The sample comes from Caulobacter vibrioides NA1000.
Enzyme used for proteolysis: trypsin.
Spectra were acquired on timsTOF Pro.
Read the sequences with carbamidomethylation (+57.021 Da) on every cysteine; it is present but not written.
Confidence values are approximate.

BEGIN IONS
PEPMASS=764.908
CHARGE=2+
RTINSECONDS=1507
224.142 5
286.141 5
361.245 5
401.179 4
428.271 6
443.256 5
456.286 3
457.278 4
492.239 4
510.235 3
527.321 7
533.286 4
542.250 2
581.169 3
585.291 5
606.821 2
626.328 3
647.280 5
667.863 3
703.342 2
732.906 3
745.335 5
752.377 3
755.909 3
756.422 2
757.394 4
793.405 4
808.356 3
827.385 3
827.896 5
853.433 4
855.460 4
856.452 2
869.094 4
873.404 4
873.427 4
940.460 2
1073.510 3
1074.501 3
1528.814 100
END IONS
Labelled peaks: 361.245 y3 | 855.460 y7 | 456.286 b4 | 527.321 b5 | 940.460 b8 | 793.405 b7-H2O | 732.906 p-CH4SO 2+ | 755.909 p-H2O 2+ | 1528.814 p
Best match: LKDVAM(ox)HELDLTK
Probability correct: 0.90
Runners-up: none in contention
PTMs: oxidation on M6 | Calculated mass: 1527.7967 Da | Share of listed intensity explained: 53% | Bonds covered: 5 of 12 | Protein: 2'-deoxycytidine 5'-triphosphate deaminase (CCNA_02320, A0A0H3C8S3) | Taxon: Caulobacter vibrioides | Measured neutral mass: 1527.801 Da